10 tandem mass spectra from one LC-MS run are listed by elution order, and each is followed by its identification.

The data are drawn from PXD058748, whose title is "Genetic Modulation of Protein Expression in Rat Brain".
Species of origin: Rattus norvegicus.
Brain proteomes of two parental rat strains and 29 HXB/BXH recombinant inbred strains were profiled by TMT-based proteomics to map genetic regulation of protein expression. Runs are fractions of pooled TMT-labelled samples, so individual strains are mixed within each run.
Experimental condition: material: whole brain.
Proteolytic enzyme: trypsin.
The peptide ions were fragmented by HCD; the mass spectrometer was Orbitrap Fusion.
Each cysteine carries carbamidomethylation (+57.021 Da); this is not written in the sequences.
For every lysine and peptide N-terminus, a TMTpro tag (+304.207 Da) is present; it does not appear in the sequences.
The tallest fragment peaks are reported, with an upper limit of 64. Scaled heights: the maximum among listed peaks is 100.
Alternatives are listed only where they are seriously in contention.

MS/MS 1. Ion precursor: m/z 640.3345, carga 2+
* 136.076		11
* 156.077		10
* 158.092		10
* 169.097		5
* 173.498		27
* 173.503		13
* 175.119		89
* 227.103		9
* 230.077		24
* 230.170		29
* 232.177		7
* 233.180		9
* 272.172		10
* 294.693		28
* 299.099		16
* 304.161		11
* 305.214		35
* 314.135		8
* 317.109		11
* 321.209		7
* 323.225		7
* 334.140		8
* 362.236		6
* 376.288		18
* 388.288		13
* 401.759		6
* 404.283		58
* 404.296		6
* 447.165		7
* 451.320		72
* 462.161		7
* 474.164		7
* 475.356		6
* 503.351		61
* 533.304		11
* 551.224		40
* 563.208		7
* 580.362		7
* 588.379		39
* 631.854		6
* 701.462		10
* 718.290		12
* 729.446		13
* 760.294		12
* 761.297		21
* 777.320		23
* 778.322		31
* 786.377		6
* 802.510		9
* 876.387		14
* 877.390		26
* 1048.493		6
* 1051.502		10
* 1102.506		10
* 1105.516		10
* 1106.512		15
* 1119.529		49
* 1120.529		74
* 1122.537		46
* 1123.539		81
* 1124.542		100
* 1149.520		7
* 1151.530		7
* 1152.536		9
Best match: VVPESCER
Posterior probability: 0.95
Elemental formula: C47[13C]7H91N13[15N]2O18S
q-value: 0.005
Peak labels: y(1)-NH3 at 158.092; y(1) at 175.119; y(2) at 304.161; whole tag at 305.214; PES internal at 314.135; a(1) at 376.288; b(1) at 404.283; y(3)-NH3 at 447.165; PESC internal at 474.164; a(2) at 475.356; b(2) at 503.351; y(4) at 551.224; b(4) at 729.446; y(6)-NH3 at 760.294; y(6) at 777.320; y(7) at 876.387

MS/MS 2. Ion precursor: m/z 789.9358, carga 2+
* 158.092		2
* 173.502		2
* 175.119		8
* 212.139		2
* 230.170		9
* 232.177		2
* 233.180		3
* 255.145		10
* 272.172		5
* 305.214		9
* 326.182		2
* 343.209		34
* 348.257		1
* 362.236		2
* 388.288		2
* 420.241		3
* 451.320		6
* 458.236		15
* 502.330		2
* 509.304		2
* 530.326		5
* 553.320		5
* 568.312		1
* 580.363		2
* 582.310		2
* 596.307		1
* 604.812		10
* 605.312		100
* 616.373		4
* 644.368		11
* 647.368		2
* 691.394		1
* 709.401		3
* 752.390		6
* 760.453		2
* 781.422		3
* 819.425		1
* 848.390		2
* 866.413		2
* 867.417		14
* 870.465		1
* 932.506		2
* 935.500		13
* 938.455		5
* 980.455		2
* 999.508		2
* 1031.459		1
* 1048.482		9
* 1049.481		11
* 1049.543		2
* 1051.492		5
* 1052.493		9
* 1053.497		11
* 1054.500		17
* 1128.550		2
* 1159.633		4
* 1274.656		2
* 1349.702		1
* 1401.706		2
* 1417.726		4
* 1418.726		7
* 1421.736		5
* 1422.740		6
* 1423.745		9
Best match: DQVLHEHIQR
Posterior probability: 0.90
Other contenders: PQNPEEEK (prob. 0.05)
More than one peptide fits the precursor and some of the fragments.
Elemental formula: C62[13C]7H112N20[15N]2O20
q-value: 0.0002
Peak labels for the first candidate: y(1)-NH3 at 158.092; y(1) at 175.119; whole tag at 305.214; b(1) at 420.241; y(4) at 553.320; b(7)++ at 582.310; b(3) at 647.368; b(4) at 760.453; precursor-NH3++ at 781.422; y(6) at 819.425; y(7) at 932.506; y(9) at 1159.633

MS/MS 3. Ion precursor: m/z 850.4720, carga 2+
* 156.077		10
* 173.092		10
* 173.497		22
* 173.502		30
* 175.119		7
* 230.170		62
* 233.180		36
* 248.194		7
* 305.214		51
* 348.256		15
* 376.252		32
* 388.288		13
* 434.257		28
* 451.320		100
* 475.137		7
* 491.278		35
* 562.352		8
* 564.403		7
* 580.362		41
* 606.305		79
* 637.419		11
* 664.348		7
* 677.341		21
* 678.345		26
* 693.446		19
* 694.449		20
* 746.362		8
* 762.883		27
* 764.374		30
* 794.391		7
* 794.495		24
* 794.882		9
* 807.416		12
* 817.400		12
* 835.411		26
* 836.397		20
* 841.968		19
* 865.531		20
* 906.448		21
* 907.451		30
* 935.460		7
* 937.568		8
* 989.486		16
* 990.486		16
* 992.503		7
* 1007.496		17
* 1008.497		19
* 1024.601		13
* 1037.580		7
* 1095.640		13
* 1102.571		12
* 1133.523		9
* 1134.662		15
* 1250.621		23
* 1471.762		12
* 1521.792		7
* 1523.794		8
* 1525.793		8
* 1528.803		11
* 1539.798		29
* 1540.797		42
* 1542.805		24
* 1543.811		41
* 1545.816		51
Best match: ADDASAATIEK
Posterior probability: 0.99
Elemental formula: C60[13C]14H124N14[15N]4O26
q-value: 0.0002
Peak labels: AT internal at 173.092; whole tag at 305.214; a(1) at 348.256; b(1) at 376.252; y(1) at 451.320; b(2) at 491.278; y(2)-H2O at 562.352; y(2) at 580.362; b(3) at 606.305; b(4) at 677.341; y(3) at 693.446; b(5)-H2O at 746.362; b(5) at 764.374; y(4) at 794.495; a(6) at 807.416; b(6)-H2O at 817.400; b(6) at 835.411; y(5) at 865.531; b(7) at 906.448; b(8)-H2O at 989.486; b(8)-H2O isotope at 990.486; b(8) at 1007.496; b(8) isotope at 1008.497; b(9)-H2O at 1102.571

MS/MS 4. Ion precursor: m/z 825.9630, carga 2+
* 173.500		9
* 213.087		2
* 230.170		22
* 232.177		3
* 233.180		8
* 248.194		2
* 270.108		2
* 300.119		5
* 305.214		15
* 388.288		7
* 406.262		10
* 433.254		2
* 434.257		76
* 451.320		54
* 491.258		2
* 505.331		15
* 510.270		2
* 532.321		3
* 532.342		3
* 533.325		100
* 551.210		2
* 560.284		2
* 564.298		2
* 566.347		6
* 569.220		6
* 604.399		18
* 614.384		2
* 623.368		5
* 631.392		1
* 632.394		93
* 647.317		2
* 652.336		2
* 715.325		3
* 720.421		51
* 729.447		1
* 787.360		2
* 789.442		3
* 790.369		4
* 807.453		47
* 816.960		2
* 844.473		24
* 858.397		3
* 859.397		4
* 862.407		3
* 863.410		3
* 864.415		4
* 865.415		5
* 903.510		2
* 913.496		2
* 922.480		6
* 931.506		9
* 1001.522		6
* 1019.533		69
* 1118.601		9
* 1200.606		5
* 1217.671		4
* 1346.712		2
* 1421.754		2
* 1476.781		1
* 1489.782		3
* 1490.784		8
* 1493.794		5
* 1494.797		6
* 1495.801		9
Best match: EVVPDSPGDK
Posterior probability: 0.99
Elemental formula: C60[13C]14H121N13[15N]4O24
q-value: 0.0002
Peak labels: PD internal at 213.087; PGD internal at 270.108; PDS internal at 300.119; whole tag at 305.214; a(1) at 406.262; b(1) at 434.257; y(1) at 451.320; a(2) at 505.331; y(7)++ at 510.270; b(2) at 533.325; y(2) at 566.347; PDSPGD internal at 569.220; a(3) at 604.399; b(3)-H2O at 614.384; y(3) at 623.368; b(3) at 632.394; y(4) at 720.421; b(4) at 729.447; y(5)-H2O at 789.442; y(5) at 807.453; precursor-H2O++ at 816.960; b(5) at 844.473; a(6) at 903.510; b(6)-H2O at 913.496; y(6) at 922.480; b(6) at 931.506; y(7)-H2O at 1001.522; y(7) at 1019.533; y(8) at 1118.601; b(9) at 1200.606; y(9) at 1217.671

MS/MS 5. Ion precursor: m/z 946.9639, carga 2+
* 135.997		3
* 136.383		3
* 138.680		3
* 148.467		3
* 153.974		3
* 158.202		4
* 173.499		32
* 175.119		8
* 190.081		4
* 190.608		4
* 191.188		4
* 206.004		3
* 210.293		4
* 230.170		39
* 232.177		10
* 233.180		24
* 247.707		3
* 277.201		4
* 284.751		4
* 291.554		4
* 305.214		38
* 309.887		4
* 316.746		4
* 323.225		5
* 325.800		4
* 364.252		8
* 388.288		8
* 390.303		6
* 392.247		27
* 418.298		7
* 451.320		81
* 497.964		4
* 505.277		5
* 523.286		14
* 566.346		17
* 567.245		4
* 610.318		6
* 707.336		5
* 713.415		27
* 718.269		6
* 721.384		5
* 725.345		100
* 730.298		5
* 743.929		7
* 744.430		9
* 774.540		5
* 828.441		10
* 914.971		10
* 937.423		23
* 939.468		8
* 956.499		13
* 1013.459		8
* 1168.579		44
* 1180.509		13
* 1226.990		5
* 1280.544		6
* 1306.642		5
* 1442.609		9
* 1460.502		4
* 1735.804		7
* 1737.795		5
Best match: SMSDPDQDFDK
Posterior probability: 0.99
Elemental formula: C68[13C]14H127N15[15N]4O29S
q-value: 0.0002
Peak labels: whole tag at 305.214; a(1) at 364.252; b(1) at 392.247; y(1) at 451.320; b(2)-H2O at 505.277; b(2) at 523.286; y(2) at 566.346; b(3) at 610.318; b(4)-H2O at 707.336; y(3) at 713.415; PDQDFD internal at 718.269; b(4) at 725.345; y(4) at 828.441; b(6) at 937.423; y(5)-NH3 at 939.468; y(5) at 956.499; y(7) at 1168.579; b(8) at 1180.509; b(10) at 1442.609

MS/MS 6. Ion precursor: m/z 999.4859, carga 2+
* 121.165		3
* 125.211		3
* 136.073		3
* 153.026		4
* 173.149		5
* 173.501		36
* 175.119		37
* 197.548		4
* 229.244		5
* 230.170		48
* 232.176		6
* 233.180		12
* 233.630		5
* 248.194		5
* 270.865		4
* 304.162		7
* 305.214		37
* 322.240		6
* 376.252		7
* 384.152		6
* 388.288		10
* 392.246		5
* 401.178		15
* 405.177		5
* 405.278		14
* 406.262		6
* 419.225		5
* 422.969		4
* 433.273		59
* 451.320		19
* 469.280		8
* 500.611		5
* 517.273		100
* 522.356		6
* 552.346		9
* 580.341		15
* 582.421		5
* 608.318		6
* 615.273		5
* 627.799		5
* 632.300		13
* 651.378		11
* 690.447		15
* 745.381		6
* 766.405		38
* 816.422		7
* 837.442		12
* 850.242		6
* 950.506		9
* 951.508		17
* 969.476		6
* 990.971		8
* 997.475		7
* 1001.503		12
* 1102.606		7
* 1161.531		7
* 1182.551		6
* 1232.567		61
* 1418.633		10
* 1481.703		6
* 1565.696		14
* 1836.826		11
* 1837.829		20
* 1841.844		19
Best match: QFADACGQALDVNER
Posterior probability: 0.99
Elemental formula: C77[13C]7H133N23[15N]2O29S
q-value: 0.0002
Peak labels: y(1) at 175.119; y(2) at 304.162; whole tag at 305.214; y(3)-NH3 at 401.178; FADA internal at 405.177; a(1) at 405.278; b(1) at 433.273; y(4) at 517.273; a(2) at 552.346; b(2) at 580.341; y(5)-NH3 at 615.273; y(5) at 632.300; b(3) at 651.378; y(6) at 745.381; b(4) at 766.405; y(7) at 816.422; b(5) at 837.442; a(6) at 969.476; precursor-NH3++ at 990.971; b(6) at 997.475; y(9) at 1001.503; y(10) at 1161.531; b(8) at 1182.551; y(11) at 1232.567; y(13) at 1418.633; b(11) at 1481.703; y(14) at 1565.696

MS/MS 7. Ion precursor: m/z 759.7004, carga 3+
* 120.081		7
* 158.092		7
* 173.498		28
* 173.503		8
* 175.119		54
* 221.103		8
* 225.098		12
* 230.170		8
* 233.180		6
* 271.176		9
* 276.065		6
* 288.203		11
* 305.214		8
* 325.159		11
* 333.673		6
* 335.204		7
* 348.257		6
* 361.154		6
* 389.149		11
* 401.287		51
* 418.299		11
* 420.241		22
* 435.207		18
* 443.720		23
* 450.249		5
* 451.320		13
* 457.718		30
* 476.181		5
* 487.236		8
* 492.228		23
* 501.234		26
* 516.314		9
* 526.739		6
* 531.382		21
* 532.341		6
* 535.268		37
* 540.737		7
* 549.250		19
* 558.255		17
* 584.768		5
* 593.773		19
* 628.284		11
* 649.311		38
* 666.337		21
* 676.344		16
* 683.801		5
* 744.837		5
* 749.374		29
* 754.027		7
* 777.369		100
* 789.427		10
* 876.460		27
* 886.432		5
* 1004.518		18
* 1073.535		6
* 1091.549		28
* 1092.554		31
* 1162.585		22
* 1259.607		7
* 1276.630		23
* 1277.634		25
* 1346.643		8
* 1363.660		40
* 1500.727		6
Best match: DDNQHSNASQSLCDIIR
Posterior probability: 0.99
Elemental formula: C85[13C]7H150N28[15N]2O35S
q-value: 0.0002
Peak labels: y(1)-NH3 at 158.092; y(1) at 175.119; HS internal at 225.098; y(2)-NH3 at 271.176; CD internal at 276.065; y(2) at 288.203; whole tag at 305.214; SLC internal at 361.154; LCD internal at 389.149; y(3) at 401.287; b(1) at 420.241; b(5)++ at 457.718; SLCD internal at 476.181; b(6)-H2O++ at 492.228; b(6)++ at 501.234; y(4) at 516.314; b(2) at 535.268; b(7)-H2O++ at 549.250; b(7)++ at 558.255; b(8)-H2O++ at 584.768; b(8)++ at 593.773; b(9)-H2O++ at 628.284; b(3) at 649.311; y(5) at 676.344; b(11)++ at 744.837; a(4) at 749.374; precursor-NH3+++ at 754.027; b(4) at 777.369; y(6) at 789.427; y(7) at 876.460; y(8) at 1004.518; y(9)-H2O at 1073.535; y(9) at 1091.549; y(9) isotope at 1092.554; y(10) at 1162.585; y(11)-NH3 at 1259.607; y(11) at 1276.630; y(11) isotope at 1277.634; y(12)-NH3 at 1346.643; y(12) at 1363.660; y(13) at 1500.727

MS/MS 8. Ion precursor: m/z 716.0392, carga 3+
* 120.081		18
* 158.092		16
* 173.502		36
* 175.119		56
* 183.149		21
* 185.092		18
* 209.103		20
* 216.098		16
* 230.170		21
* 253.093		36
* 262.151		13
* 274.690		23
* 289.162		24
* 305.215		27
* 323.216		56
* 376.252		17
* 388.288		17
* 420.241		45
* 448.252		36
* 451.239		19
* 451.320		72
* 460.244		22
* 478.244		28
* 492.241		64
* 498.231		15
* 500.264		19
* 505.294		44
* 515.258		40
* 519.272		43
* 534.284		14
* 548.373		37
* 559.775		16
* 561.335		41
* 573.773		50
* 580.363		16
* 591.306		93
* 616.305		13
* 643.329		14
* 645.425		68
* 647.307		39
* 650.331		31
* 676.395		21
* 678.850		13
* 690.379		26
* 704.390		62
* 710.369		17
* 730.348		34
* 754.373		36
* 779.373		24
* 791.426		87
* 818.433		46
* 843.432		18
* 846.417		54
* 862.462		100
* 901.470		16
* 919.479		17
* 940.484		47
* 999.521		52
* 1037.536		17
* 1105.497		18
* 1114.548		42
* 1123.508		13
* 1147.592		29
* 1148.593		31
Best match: DNGLNTLDHATEISVSR
Posterior probability: 0.99
Elemental formula: C83[13C]7H149N25[15N]2O33
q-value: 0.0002
Peak labels: y(1)-NH3 at 158.092; y(1) at 175.119; y(2) at 262.151; whole tag at 305.215; b(1) at 420.241; y(4) at 448.252; y(9)++ at 500.264; y(14)+++ at 519.272; b(2) at 534.284; y(5) at 561.335; b(3) at 591.306; a(4) at 676.395; y(6) at 690.379; b(4) at 704.390; precursor-NH3+++ at 710.369; y(7) at 791.426; b(5) at 818.433; y(8) at 862.462; b(6)-H2O at 901.470; b(6) at 919.479; y(9) at 999.521; y(10) at 1114.548; b(8) at 1147.592; b(8) isotope at 1148.593
Likely also present: DTEEQDTVLPAPPK (3+), giving y(1) at 451.320; y(2) at 548.373; y(3) at 645.425; b(3) at 650.331; b(4) at 779.373; b(7) at 1123.508

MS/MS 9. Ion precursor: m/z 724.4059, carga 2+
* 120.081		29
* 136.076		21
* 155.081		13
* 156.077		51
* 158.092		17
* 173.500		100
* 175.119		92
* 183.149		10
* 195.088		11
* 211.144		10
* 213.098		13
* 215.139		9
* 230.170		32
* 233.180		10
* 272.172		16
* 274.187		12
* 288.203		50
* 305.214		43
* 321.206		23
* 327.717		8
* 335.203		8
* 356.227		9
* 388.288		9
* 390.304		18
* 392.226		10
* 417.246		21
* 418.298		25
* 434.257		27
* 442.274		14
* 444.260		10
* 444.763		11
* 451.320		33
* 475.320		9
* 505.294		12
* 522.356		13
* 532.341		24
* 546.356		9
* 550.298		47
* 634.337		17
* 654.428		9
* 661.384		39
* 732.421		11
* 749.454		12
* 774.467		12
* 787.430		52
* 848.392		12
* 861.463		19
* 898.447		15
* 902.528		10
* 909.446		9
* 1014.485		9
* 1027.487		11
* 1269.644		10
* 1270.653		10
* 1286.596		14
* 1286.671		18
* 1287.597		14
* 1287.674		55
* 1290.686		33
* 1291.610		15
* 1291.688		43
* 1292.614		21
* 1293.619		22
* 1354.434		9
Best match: LQDIQEEIR
Posterior probability: 0.99
Elemental formula: C56[13C]7H107N15[15N]2O21
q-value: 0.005
Peak labels: y(1)-NH3 at 158.092; y(1) at 175.119; y(2) at 288.203; whole tag at 305.214; a(1) at 390.304; y(3) at 417.246; b(1) at 418.298; b(2) at 546.356; b(3) at 661.384; b(4) at 774.467; y(6) at 787.430; b(5) at 902.528

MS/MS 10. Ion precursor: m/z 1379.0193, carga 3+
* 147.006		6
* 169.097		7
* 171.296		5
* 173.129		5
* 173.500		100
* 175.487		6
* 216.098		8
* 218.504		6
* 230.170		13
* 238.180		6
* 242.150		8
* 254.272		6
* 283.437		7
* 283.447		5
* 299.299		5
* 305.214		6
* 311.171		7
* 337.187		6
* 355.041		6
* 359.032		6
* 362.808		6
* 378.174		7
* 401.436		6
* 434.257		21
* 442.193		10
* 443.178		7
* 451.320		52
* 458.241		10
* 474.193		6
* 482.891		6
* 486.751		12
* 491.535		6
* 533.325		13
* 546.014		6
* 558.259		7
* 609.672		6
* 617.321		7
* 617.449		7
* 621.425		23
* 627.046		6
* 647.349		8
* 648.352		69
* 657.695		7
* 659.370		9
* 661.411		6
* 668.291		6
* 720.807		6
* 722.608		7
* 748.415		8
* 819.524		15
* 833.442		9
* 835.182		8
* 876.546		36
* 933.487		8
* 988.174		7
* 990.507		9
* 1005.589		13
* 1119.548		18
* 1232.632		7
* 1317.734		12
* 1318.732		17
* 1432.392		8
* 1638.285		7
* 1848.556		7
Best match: EVDPSTGELQSLQMPESEGPSSLDPSQEGPTGLK
Posterior probability: 0.90
Elemental formula: C163[13C]14H286N40[15N]4O66S
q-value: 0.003
Peak labels: QS internal at 216.098; LQ internal at 242.150; whole tag at 305.214; b(1) at 434.257; PSQE internal at 442.193; PESE internal at 443.178; y(1) at 451.320; b(2) at 533.325; y(3) at 621.425; b(3) at 648.352; y(10)++ at 659.370; y(5) at 819.524; y(6) at 876.546; b(6) at 933.487; b(7) at 990.507; y(7) at 1005.589; b(8) at 1119.548; b(9) at 1232.632; y(10) at 1317.734; y(10) isotope at 1318.732